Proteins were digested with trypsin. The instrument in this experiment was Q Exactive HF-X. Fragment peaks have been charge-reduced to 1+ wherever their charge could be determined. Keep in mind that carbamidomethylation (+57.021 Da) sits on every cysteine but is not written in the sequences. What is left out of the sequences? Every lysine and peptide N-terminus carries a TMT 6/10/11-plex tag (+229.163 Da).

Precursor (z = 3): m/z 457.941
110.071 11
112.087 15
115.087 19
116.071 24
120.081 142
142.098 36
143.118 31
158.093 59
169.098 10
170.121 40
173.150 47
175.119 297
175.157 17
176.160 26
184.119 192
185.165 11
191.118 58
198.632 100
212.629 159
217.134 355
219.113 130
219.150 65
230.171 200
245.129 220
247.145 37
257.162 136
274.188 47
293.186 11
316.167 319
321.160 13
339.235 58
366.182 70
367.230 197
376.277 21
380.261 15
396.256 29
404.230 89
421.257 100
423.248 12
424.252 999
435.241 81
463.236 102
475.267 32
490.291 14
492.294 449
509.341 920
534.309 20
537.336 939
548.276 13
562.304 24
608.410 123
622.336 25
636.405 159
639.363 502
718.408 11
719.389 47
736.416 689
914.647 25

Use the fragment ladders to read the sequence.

At charge 3+, a precursor m/z of 457.941 gives a neutral mass of 1370.801 Da.

The y ions, taken from the C-terminus, build up from water plus a proton (19.018):
y1 175.119: +156.101 = R
y2 274.188: +99.069 = V
y3 421.257: +147.069 = F
y4 492.294: +71.037 = A
y5 639.363: +147.069 = F
y6 736.416: +97.053 = P
From the end of the y ladder to the whole peptide (MH+): 635.39 = an open gap

b ladder, read from the N-terminal end, beginning with a proton (1.007):
b1 367.230: +366.223 = H with the terminal +229.16
b2 424.252: +57.022 = G
b3 537.336: +113.084 = L/I
b4 636.405: +99.069 = V

The peptide HGLVPFAFVR is the match, with a theoretical mass of 1370.803 Da. Caveat: nothing in these steps tells L from I.

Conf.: 99%
Fragment assignments:
110.071  immonium H
112.087  immonium R-NH3
120.081  immonium F
158.093  y1-NH3
175.119  y1
184.119  b1++
191.118  int. FA-CO
212.629  b2++
217.134  int. PF-CO
219.113  int. FA
219.150  int. FV-CO
230.171  cleaved tag
245.129  int. PF
247.145  int. FV
257.162  y2-NH3
274.188  y2
316.167  int. PFA
339.235  a1
366.182  int. FAF
367.230  b1
396.256  a2
404.230  y3-NH3
421.257  y3
424.252  b2
463.236  int. PFAF
475.267  y4-NH3
492.294  y4
509.341  a3
537.336  b3
562.304  int. PFAFV
608.410  a4
622.336  y5-NH3
636.405  b4
639.363  y5
719.389  y6-NH3
736.416  y6